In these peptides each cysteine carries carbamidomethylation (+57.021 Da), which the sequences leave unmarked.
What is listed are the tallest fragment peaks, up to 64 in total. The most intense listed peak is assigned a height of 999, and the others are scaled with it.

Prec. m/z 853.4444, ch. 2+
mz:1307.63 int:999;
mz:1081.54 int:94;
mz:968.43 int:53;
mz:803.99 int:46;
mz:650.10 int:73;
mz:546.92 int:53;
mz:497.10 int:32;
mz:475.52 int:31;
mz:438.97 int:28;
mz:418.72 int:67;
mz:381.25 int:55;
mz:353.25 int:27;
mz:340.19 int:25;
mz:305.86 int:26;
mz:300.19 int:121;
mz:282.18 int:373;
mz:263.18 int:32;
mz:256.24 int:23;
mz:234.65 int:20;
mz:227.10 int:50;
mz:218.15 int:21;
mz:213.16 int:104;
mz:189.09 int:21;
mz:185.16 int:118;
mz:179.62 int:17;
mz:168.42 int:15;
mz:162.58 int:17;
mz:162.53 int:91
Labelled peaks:
218.15  y2
1081.54  y9
1307.63  y11
213.16  b2
300.19  b3
282.18  b3-H2O
381.25  b4-H2O
185.16  a2
227.10  internal PE
340.19  internal PEL
Putative peptide: VLSVPELTQQMFDAK
Match probability: 90%
PTMs: none
Calculated mass: 1704.8757 Da
Backbone bonds with an ion: 5 of 14
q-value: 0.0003
Measured neutral mass: 1704.874 Da
Residues the ladder does not order: V1-L2, P5-E6, L7-D13, A14-K15

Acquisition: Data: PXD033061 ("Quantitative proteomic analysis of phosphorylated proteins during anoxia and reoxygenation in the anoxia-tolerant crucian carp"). The sample was prepared from Carassius carassius. Recorded for this sample: material: brain; extract: phosphopeptides (TiO2 enrichment). For digestion, trypsin was used. Instrument = Q Exactive.